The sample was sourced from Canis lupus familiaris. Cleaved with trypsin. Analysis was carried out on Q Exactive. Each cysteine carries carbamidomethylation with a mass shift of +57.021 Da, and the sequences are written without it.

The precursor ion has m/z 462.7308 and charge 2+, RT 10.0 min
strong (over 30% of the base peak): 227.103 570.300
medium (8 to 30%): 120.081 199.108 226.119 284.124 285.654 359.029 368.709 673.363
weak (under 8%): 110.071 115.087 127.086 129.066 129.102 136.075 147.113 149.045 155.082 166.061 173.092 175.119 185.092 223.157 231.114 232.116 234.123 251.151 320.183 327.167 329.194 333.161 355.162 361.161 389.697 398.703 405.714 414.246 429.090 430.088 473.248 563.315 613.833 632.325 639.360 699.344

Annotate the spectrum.
175.12 is y1; 329.19 is y3; 473.25 is y5; 570.30 is y6; 285.65 is y6^2; 699.34 is y7; 398.70 is y8^2; 129.07 is b2; 226.12 is b3; 355.16 is b4; 389.70 is y8-H2O^2; 327.17 is a4; 127.09 is GP-CO internal; 155.08 is GP internal; 185.09 is SP internal; 199.11 is PE-CO internal; 227.10 is PE internal; 284.12 is GPE internal

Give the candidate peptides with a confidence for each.
1) AGPEPGSPGR	firm, 99%

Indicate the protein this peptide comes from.
VPS37D subunit of ESCRT-I (VPS37D, A0A8C0S8R6), residues 9 to 18.

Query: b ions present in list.
b2, b3 and b4.

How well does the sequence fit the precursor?
The calculated m/z is 462.7303, so the error is +1.0 ppm.